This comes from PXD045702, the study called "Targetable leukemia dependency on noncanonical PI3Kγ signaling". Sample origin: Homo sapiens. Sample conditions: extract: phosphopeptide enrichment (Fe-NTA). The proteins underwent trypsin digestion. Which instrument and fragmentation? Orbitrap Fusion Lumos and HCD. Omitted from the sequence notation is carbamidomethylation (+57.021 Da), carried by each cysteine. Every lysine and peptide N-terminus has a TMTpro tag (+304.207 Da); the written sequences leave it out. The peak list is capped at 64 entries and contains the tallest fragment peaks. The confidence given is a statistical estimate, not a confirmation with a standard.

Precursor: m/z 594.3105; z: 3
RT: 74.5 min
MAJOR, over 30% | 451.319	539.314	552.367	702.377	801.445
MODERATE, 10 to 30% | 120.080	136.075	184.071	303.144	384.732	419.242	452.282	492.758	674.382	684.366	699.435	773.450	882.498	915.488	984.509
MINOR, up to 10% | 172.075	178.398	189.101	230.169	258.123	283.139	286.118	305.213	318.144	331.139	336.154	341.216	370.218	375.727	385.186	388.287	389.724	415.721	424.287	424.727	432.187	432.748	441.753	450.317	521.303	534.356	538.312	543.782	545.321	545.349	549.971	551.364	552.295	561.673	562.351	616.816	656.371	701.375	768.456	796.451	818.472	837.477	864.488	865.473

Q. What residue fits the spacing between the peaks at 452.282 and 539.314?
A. Difference 87.032, in line with serine (S) (residue mass 87.032).

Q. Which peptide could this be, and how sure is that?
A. FSYVNS[Phospho]FTK
How sure: 0.99

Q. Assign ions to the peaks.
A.
ion	m/z
b3	702.377
y2	552.367
y1	451.319
b4	801.445
b2	539.314
b6-H3PO4	984.509
imm F	120.080
y4-H3PO4^2+	384.732
imm Y	136.075
a3	674.382
y5-H3PO4	882.498
b5	915.488
b3-H2O	684.366
b1	452.282
y3	699.435
a4	773.450
b2-H2O	521.303
whole tag	305.213
y5-H3PO4^2+	441.753
y4-H3PO4	768.456
y2-H2O	534.356
y3-H2O^2+	341.216
a1	424.287

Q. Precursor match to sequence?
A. Taking 594.3104 as the calculated m/z, the error equals +0.2 ppm.